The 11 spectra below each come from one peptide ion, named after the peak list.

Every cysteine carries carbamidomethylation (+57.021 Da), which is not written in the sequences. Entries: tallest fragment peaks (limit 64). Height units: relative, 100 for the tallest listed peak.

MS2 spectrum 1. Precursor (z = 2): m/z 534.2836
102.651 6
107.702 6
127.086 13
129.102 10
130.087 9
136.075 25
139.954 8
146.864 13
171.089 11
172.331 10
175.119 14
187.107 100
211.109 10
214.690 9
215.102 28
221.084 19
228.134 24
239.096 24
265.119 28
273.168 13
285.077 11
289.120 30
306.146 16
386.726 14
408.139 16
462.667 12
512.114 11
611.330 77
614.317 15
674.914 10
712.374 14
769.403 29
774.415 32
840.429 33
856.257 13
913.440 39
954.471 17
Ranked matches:
- INAGTPNQPR (secure)
Peak annotations: 175.119 y1, 211.109 b2-17, 228.134 b2, 611.330 y5, 712.374 y6, 769.403 y7, 840.429 y8, 954.471 y9

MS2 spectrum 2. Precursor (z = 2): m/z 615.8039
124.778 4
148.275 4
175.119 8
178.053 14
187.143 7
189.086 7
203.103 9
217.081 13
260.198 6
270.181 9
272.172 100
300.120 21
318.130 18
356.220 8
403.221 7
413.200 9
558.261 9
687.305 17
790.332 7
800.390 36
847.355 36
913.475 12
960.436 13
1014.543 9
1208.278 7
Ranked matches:
- TDTILENGDPR (secure)
Peak annotations: 175.119 y1, 189.086 a2, 217.081 b2, 272.172 y2, 300.120 b3-18, 318.130 b3, 356.220 ILE internal, 413.200 b4-18, 558.261 y5, 687.305 y6, 800.390 y7, 913.475 y8

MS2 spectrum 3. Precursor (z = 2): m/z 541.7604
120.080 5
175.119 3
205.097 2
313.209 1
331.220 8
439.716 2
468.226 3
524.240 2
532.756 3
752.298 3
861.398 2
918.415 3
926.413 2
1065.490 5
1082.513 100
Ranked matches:
- FGGGGGFGDRR (probable)
Peak annotations: 120.080 Imm-F, 175.119 y1, 205.097 b2, 313.209 y2-18, 331.220 y2, 439.716 y9^2, 468.226 y10^2, 532.756 p-18^2, 752.298 b9, 861.398 y9-17, 918.415 y10-17, 1082.513 p

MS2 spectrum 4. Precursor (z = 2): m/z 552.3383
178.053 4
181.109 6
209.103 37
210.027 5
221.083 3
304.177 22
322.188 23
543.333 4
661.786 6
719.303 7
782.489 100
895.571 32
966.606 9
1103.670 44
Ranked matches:
- HAIPIIINGR (probable)
Peak annotations: 181.109 a2, 209.103 b2, 304.177 b3-18, 322.188 b3, 543.333 p-18^2, 782.489 y7, 895.571 y8, 966.606 y9, 1103.670 p

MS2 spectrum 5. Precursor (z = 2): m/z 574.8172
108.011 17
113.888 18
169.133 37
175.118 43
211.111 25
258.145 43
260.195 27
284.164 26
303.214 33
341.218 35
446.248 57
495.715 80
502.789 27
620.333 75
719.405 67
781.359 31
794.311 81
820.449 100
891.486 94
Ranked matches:
- SGLATVSTEKR (secure)
Peak annotations: 175.118 y1, 258.145 b3, 303.214 y2, 446.248 y8^2, 502.789 y9^2, 620.333 y5, 719.405 y6, 820.449 y7, 891.486 y8

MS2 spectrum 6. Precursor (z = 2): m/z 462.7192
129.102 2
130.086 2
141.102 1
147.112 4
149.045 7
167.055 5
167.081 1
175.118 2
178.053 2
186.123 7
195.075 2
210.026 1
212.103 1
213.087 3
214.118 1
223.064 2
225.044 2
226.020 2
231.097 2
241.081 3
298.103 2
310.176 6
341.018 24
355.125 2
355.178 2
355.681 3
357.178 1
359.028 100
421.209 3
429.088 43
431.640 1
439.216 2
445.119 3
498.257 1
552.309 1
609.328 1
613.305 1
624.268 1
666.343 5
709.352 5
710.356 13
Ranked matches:
- EEGGLEYK (probable)
Peak annotations: 129.102 y1-18, 130.086 y1-17, 147.112 y1, 231.097 a2, 241.081 b2-18, 298.103 b3-18, 310.176 y2, 355.125 b4-18, 421.209 y3-18, 439.216 y3, 552.309 y4, 609.328 y5, 666.343 y6

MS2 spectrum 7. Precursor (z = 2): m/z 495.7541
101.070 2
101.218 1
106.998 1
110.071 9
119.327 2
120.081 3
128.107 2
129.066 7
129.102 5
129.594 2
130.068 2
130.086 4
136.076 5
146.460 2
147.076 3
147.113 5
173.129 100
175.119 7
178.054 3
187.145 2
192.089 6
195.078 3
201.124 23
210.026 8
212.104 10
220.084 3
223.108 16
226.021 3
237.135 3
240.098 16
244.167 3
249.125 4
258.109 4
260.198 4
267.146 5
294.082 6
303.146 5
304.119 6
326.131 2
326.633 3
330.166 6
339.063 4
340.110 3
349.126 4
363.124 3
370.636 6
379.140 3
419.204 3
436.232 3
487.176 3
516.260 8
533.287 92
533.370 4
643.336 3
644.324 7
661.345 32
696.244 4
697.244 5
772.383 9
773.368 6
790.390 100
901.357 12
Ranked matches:
- SIEQPNFR (probable)
Peak annotations: 101.070 Imm-Q, 120.081 Imm-F, 173.129 a2, 175.119 y1, 201.124 b2, 212.104 PN internal, 240.098 EQ-18 internal, 258.109 EQ internal, 267.146 y4^2, 330.166 b3, 419.204 y3-17, 436.232 y3, 516.260 y4-17, 533.287 y4, 644.324 y5-17, 661.345 y5, 772.383 y6-18, 773.368 y6-17, 790.390 y6

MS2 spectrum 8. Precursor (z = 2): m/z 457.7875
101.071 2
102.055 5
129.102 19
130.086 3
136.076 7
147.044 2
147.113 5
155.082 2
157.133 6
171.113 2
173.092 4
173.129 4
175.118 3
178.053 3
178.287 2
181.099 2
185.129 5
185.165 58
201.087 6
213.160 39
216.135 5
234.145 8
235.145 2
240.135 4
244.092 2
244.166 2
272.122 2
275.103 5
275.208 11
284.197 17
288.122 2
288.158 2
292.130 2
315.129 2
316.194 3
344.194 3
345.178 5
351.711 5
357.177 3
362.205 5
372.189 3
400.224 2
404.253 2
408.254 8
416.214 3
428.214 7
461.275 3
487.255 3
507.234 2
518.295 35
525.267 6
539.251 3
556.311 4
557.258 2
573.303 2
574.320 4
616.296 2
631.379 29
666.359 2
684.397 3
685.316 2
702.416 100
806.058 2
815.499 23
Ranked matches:
- VLALGGEKK (secure)
Peak annotations: 102.055 Imm-E, 129.102 y1-18, 130.086 y1-17, 147.113 y1, 157.133 LA-28 internal, 171.113 LG internal, 185.129 LA internal, 185.165 a2, 213.160 b2, 244.092 GGE internal, 275.208 y2, 284.197 b3, 316.194 y6^2, 351.711 y7^2, 357.177 LGGE internal, 372.189 GGEK internal, 404.253 y3, 408.254 y8^2, 461.275 y4, 518.295 y5, 631.379 y6, 702.416 y7, 815.499 y8

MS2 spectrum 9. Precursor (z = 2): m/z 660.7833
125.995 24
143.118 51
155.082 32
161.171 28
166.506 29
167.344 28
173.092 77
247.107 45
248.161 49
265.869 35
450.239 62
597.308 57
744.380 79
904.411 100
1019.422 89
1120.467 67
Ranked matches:
- EATDCFFAMTK (secure)
Peak annotations: 173.092 a2, 248.161 y2, 450.239 y4, 597.308 y5, 744.380 y6, 904.411 y7, 1019.422 y8, 1120.467 y9

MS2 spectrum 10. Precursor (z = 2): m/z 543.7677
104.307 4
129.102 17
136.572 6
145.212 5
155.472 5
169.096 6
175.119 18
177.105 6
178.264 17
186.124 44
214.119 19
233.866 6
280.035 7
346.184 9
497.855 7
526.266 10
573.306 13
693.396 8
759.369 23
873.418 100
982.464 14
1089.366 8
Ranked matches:
- NVNADQVGNR (secure)
Peak annotations: 175.119 y1, 186.124 a2, 214.119 b2, 346.184 y3, 573.306 y5, 759.369 y7, 873.418 y8

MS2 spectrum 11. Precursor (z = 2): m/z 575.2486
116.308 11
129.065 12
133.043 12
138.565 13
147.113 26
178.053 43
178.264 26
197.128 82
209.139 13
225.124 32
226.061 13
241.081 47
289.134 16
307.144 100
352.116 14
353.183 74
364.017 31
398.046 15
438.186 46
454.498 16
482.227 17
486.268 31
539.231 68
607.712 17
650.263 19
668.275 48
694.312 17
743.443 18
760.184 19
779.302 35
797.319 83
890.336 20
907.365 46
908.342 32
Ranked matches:
- [-17.0265]-QLQEETMCK (secure)
Peak annotations: 133.043 Imm-C(cam), 147.113 y1, 197.128 a2, 225.124 b2, 289.134 y2-18, 307.144 y2, 353.183 b3, 438.186 y3, 482.227 b4, 539.231 y4, 650.263 y5-18, 668.275 y5, 694.312 b6-18, 779.302 y6-18, 797.319 y6, 907.365 y7-18, 908.342 y7-17

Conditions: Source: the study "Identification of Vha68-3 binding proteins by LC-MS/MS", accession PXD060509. The origin of the sample is Drosophila melanogaster. The study identifies proteins that bind Vha68-3 in Drosophila S2 cells. HA-tagged Vha68-3 was expressed and immunoprecipitated with anti-HA beads, and bound proteins were identified by label-free LC-MS/MS and compared with a control immunoprecipitation. Cleaved with trypsin. MS/MS acquired on Orbitrap Fusion Lumos. Charge deconvolution was applied to those fragments whose charge was readable.